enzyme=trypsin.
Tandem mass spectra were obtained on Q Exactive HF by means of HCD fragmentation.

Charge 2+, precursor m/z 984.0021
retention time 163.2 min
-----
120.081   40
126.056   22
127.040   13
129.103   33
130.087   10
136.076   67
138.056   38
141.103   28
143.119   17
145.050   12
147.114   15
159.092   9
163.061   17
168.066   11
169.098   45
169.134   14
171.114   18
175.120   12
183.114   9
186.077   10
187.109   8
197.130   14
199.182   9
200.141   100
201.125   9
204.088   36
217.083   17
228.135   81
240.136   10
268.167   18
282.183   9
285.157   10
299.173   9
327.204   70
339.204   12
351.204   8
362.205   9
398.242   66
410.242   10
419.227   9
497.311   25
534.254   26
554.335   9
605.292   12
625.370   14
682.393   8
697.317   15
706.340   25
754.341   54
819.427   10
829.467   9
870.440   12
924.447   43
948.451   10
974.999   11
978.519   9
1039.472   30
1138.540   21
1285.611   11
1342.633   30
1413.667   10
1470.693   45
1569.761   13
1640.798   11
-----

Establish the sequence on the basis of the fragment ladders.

The precursor's neutral mass is 1965.990 Da, given m/z 984.0021 and charge 2+.

From the C-terminus, the y series, with water plus one proton (19.018) as its origin:
y1 147.114: +128.096 = K
y3 362.205: +215.091 = possibly N + T, or Q + S (order not shown)
y5 534.254: +172.049 = possibly D + G (order not shown)
y6 697.317: +163.063 = Y
y7 754.341: +57.024 = G
y9 924.447: +170.106 = possibly A + V, or G + L/I (order not shown)
y10 1039.472: +115.025 = D
y11 1138.540: +99.068 = V
y12 1285.611: +147.071 = F
y13 1342.633: +57.022 = G
y14 1413.667: +71.034 = A
y15 1470.693: +57.026 = G
y16 1569.761: +99.068 = V
y17 1640.798: +71.037 = A
From the final y ion to the whole peptide (MH+): 326.20 = unidentified residues

b series, read from the N-terminus, starting from a proton (1.007):
b2 228.135: +227.128 = possibly A + R, or L/I + N, or Q + V (order not shown)
b3 327.204: +99.069 = V
b4 398.242: +71.038 = A
b5 497.311: +99.069 = V
b6 554.335: +57.024 = G
b7 625.370: +71.035 = A
b8 682.393: +57.023 = G
b9 829.467: +147.074 = F

What the steps support is (227.128 Da)VAVGAGFVD(170.106 Da)GY(172.049 Da)(215.091 Da)K; they leave the rest open.

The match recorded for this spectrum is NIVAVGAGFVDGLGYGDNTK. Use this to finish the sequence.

227.128: NI, 227.127 by calculation
170.106: GL, 170.106 by calculation
172.049: GD, 172.048 by calculation
215.091: NT, 215.091 by calculation
Calculated mass 1965.980 Da; observed 1965.990 Da.

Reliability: 99%
Fragment matches:
* 120.081 = F immonium
* 129.103 = y1-18
* 130.087 = y1-17
* 136.076 = Y immonium
* 143.119 = internal-VA-28
* 147.114 = y1
* 171.114 = internal-VA
* 200.141 = a2
* 228.135 = b2
* 285.157 = internal-VGAG
* 299.173 = internal-AVGA
* 327.204 = b3
* 362.205 = y3
* 398.242 = b4
* 497.311 = b5
* 534.254 = y5
* 554.335 = b6
* 625.370 = b7
* 682.393 = b8
* 697.317 = y6
* 754.341 = y7
* 829.467 = b9
* 870.440 = y18(2+)
* 924.447 = y9
* 974.999 = parent-18(2+)
* 1039.472 = y10
* 1138.540 = y11
* 1285.611 = y12
* 1342.633 = y13
* 1413.667 = y14
* 1470.693 = y15
* 1569.761 = y16
* 1640.798 = y17